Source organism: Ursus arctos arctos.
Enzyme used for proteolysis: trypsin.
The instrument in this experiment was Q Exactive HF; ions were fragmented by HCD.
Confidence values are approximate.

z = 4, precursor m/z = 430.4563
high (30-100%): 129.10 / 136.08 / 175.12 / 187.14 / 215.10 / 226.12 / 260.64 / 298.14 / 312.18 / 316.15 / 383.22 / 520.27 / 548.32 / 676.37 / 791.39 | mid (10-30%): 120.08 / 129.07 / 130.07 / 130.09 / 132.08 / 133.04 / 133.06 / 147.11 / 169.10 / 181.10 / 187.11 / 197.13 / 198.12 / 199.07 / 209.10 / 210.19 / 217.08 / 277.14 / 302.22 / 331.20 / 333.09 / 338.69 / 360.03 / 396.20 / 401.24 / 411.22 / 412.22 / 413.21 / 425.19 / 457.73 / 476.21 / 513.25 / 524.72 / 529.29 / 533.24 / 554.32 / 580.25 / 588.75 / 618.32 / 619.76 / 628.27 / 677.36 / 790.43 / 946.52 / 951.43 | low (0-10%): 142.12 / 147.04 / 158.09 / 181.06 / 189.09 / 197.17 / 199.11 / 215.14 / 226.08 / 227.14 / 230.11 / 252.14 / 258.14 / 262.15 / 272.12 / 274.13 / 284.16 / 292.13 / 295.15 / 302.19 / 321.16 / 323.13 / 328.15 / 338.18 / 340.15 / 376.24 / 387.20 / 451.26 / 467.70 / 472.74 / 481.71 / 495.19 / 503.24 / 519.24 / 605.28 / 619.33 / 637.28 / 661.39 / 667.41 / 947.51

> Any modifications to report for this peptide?
Yes. To report: carbamidomethylation on C8.

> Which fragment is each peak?
- 133.04: immonium C(cam)
- 158.09: y1-NH3
- 175.12: y1
- 187.11: a2
- 187.14: TL-CO internal
- 189.09: DT-CO internal
- 197.13: TL-H2O internal
- 198.12: PQ-CO internal
- 199.07: DT-H2O internal
- 209.10: HA internal
- 215.10: b2
- 215.14: TL internal
- 217.08: DT internal
- 226.12: PQ internal
- 260.64: y4++
- 272.12: DGV internal
- 295.15: y2-NH3
- 298.14: b3-H2O
- 312.18: y2
- 316.15: b3
- 333.09: C[+57.0215]DG internal
- 338.69: y6++
- 383.22: y3
- 387.20: y7-H2O++
- 396.20: y7++
- 411.22: b4-H2O
- 467.70: y8-NH3++
- 476.21: y8++
- 503.24: y4-NH3
- 520.27: y4
- 524.72: y9-NH3++
- 533.24: y9++
- 588.75: y10-NH3++
- 619.33: y5
- 637.28: y11-NH3++
- 676.37: y6
- 791.39: y7
- 951.43: y8

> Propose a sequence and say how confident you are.
1. VDTLPQNC[+57.0215]DGVHAHR (prob. 99%)

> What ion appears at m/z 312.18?
m/z 312.18 corresponds to y2, i.e. the last 2 residues (HR), charge 1+.

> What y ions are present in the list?
y1, y2, y3, y4, y5, y6, y7, y8 and y9.

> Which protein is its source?
Pregnancy zone protein-like (A0A452R6M1, Ursus americanus), residues 1317 to 1331; number of other genes with the same peptide: 8.

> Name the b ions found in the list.
b2 and b3.